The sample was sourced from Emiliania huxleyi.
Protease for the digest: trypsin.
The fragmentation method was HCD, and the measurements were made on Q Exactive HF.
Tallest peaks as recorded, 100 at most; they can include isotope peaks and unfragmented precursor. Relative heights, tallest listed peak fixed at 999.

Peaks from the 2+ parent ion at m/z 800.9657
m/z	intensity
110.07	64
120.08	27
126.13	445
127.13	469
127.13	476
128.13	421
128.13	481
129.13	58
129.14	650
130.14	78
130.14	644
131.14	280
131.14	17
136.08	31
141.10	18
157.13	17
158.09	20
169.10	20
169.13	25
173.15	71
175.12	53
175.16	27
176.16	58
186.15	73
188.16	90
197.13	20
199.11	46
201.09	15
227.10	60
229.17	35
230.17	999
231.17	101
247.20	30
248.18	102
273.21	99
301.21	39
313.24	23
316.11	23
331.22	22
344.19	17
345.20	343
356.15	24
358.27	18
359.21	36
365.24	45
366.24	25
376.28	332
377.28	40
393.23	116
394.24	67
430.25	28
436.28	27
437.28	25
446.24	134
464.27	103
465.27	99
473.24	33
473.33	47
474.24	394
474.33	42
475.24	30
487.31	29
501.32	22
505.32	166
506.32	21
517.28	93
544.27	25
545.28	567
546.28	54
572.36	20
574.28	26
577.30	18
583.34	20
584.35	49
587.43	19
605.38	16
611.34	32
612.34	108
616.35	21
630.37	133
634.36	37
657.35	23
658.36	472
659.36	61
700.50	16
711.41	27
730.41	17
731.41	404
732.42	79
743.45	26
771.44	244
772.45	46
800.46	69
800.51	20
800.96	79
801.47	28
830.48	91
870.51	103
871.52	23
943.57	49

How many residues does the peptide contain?
Residues: 10.

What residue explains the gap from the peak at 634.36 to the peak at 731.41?
The gap equals 97.05 and corresponds to proline (P), which has a residue mass of 97.05.

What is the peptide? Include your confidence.
- (tmt)-DEAIIVPEEK(tmt) | 99%

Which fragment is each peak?
whole tag at 230.17 | reporter at 129.14 | reporter at 130.14 | b(3) at 545.28 | reporter at 128.13 | reporter at 127.13 | b(4) at 658.36 | reporter at 127.13 | reporter at 126.13 | reporter at 128.13 | y(4) at 731.41 | b(2) at 474.24 | b(1) at 345.20 | y(1) at 376.28 | reporter at 131.14 | b(5) at 771.44 | y(2) at 505.32 | a(2) at 446.24 | a(4) at 630.37 | b(6) at 870.51 | whole tag iso1 at 231.17 | a(3) at 517.28 | y(5) at 830.48 | y(4) iso1 at 732.42 | p++ at 800.96 | reporter at 130.14 | b(4) iso1 at 659.36 | int PE at 227.10 | reporter at 129.13 | b(3) iso1 at 546.28 | y(6) at 943.57 | int PE-CO at 199.11 | b(5) iso1 at 772.45 | y(1) iso1 at 377.28 | y(3) at 634.36 | b(2) iso1 at 475.24 | y(2)-H2O at 487.31 | p++ iso1 at 801.47 | a(5) at 743.45 | int VP-CO at 169.13 | int PEE at 356.15 | b(6) iso1 at 871.52 | y(2) iso1 at 506.32 | y(3)-H2O at 616.35 | int VP at 197.13 | y(1)-H2O at 358.27 | reporter at 131.14 | int EA at 201.09

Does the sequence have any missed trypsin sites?
None were missed.